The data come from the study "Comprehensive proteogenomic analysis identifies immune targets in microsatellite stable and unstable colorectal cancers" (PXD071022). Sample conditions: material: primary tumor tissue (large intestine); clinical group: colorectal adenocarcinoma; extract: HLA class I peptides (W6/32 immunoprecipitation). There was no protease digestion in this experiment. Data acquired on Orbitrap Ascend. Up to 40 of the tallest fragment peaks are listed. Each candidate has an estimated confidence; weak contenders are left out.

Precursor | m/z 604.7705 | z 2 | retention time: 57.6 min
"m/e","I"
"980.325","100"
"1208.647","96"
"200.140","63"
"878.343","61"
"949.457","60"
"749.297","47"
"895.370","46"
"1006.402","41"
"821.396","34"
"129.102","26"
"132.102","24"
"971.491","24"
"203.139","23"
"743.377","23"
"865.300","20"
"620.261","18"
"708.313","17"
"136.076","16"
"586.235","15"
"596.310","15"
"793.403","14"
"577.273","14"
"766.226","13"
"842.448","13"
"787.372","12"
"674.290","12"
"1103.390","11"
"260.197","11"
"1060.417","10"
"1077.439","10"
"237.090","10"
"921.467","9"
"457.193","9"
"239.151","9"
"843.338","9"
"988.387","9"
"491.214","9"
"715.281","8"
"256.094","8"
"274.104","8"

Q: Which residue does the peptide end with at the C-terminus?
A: It is leucine or isoleucine (L/I).

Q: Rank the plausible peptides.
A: YPTEEEEQAL, 0.99

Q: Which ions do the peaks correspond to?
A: 132.10 -> y(1) | 203.14 -> y(2) | 491.21 -> b(4) | 620.26 -> b(5) | 749.30 -> b(6) | 878.34 -> b(7) | 1006.40 -> b(8) | 1077.44 -> b(9) | 988.39 -> b(8)-H2O | 1060.42 -> b(9)-NH3 | 457.19 -> int PTEE | 586.24 -> int PTEEE | 715.28 -> int PTEEEE | 136.08 -> Y immonium

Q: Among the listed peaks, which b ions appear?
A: b4, b5, b6, b7, b8 and b9.

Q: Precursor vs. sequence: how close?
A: Compared with the calculated m/z (604.7695), the error amounts to +1.6 ppm.

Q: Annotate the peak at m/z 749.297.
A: m/z 749.297 corresponds to b(6), i.e. the first 6 residues (YPTEEE), charge 1+.

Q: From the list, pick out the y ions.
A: y1 and y2.